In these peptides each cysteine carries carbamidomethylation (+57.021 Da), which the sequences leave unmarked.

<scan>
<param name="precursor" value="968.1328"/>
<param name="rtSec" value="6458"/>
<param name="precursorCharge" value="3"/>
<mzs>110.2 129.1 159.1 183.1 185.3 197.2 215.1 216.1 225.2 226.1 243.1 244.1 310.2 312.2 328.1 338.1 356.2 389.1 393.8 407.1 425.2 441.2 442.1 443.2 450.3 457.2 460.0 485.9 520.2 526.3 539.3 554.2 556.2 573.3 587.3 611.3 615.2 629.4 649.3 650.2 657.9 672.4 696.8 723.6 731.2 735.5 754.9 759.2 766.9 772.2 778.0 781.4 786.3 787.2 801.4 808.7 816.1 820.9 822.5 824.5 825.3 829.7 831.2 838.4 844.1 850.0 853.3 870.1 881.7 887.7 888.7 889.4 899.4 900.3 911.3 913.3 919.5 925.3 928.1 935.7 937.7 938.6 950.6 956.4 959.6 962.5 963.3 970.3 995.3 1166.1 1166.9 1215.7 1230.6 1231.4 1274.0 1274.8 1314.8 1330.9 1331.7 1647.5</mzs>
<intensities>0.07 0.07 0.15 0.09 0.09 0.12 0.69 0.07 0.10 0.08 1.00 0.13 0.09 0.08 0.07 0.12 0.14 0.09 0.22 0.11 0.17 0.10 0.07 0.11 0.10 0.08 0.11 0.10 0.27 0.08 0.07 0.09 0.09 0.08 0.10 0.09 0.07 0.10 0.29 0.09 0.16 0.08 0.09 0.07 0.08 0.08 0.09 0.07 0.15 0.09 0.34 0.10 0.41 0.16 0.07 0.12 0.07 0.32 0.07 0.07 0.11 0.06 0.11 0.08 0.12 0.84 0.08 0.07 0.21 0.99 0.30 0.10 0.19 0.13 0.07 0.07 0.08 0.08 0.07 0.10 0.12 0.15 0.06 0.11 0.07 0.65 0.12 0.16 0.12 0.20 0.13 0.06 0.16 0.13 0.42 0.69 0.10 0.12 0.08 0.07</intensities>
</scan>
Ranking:
#1 ELISEGADVNVKDFAGWTALHEACNR, probability 99%
Explained intensity: 60%; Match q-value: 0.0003; Protein: Ankyrin repeat domain-containing protein 11 (Ankrd11, E9Q4F7); Organism: Mus musculus; Stretches of unproven order: G6-D8, N10-K12, F14-T18, A23-R26
Peak annotations: 110.2 -> imm H, 159.1 -> imm W, 215.1 -> a2, 225.2 -> y3^2 or b2-18, 243.1 -> b2, 328.1 -> a3, 338.1 -> b3-18, 356.2 -> b3, 393.8 -> y6^2, 425.2 -> b4-18, 443.2 -> b4, 450.3 -> y7^2, 485.9 -> y8^2, 520.2 -> y4, 554.2 -> b5-18, 611.3 -> b6-18, 629.4 -> b6 or y10^2, 649.3 -> y5, 650.2 -> y5+i, 657.9 -> y11^2 or y17-18^3, 696.8 -> y18^3, 766.9 -> y13^2, 778.0 -> y21^3, 786.3 -> y6, 787.2 -> y6+i, 820.9 -> y22^3, 824.5 -> y14^2, 850.0 -> y23^3, 887.7 -> y24^3, 899.4 -> y7, 900.3 -> y7+i, 925.3 -> y25^3, 962.5 -> p-18^3, 970.3 -> y8, 995.3 -> y17^2, 1166.1 -> y21^2, 1230.6 -> y22^2, 1274.0 -> y23^2, 1330.9 -> y24^2

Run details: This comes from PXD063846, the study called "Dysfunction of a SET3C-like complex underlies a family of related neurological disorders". Sample organism: Mus musculus. Conditions of this sample: material: cells; treatment: bait: wild-type EGFP-ANKRD11. Proteolytic enzyme: trypsin. Fragmentation = HCD. Low-resolution MS/MS; allow 0.5 m/z on fragment masses.